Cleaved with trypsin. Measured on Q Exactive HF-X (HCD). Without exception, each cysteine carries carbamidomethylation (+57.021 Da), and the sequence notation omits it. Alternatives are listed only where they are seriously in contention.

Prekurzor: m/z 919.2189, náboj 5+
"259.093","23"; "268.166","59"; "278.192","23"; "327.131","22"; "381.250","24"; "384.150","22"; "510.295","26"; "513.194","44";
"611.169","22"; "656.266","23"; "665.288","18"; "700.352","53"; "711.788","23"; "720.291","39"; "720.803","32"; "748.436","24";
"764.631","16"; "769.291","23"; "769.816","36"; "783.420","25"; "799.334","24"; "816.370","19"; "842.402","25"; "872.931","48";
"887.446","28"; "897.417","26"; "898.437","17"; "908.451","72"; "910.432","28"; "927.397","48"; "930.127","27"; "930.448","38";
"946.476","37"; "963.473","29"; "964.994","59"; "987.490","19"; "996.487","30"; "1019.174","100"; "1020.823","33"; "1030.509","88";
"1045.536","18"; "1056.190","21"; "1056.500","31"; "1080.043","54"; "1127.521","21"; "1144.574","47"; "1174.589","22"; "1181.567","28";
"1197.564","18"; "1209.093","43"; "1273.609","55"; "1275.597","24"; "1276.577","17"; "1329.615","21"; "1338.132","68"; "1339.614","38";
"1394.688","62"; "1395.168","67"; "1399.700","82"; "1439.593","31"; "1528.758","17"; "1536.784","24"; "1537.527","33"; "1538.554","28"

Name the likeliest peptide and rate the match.
ADS[Phospho]QEPSHFDSQQPAVLEEEEVMIAHAHPQEVYNEYVPR[Label:13C(6)] (prob. 0.95)

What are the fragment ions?
259.09: int EE | 268.17: int PAV | 278.19: y2 | 381.25: int PAVL | 384.15: b4-H3PO4 | 510.30: int PAVLE | 513.19: b5-H3PO4 | 611.17: b5 | 656.27: b12-H3PO4²⁺ | 700.35: y11²⁺ | 720.29: b13-H3PO4²⁺ | 769.29: b13²⁺ | 783.42: y6 | 872.93: y14²⁺ | 908.45: y15²⁺ | 910.43: b17-H3PO4²⁺ | 930.13: y23³⁺ | 946.48: y7 | 964.99: y16²⁺ | 1019.17: y26³⁺ | 1030.51: y17²⁺ | 1045.54: y8 | 1080.04: y18²⁺ | 1144.57: y19²⁺ | 1174.59: y9 | 1209.09: y20²⁺ | 1273.61: y21²⁺ | 1329.62: y22-NH3²⁺ | 1338.13: y22²⁺ | 1394.69: y23²⁺ | 1399.70: y11 | 1439.59: b13-H3PO4 | 1536.78: y12